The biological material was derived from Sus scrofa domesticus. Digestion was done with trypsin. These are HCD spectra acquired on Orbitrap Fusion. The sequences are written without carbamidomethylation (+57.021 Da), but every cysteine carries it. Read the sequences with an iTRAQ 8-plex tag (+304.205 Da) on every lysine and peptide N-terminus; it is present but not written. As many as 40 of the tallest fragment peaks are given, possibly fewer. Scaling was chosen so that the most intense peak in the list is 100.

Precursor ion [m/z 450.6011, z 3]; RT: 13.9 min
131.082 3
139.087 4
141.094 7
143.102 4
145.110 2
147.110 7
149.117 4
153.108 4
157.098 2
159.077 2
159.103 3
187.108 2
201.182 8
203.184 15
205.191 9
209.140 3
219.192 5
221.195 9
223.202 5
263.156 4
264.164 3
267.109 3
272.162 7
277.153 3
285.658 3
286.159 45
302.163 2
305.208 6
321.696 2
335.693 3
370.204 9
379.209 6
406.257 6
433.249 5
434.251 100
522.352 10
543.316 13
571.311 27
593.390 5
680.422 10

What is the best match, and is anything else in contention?
EHVSAAK (high, 98%)

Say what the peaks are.
522.352 -> y2 +AK, 593.390 -> y3 +A, 680.422 -> y4 +S, 434.251 -> b1 +E, 571.311 -> b2 +H, 286.159 -> b2++, 335.693 -> b3++ +V, 379.209 -> b4++ +S, 277.153 -> b2-H2O++, 370.204 -> b4-H2O++, 406.257 -> a1, 543.316 -> a2, 131.082 -> int(SA-CO), 159.077 -> int(SA), 187.108 -> int(VS)

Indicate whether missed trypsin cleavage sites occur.
No missed cleavages.

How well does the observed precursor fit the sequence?
A theoretical m/z of 450.6048 puts the error at -8.1 ppm.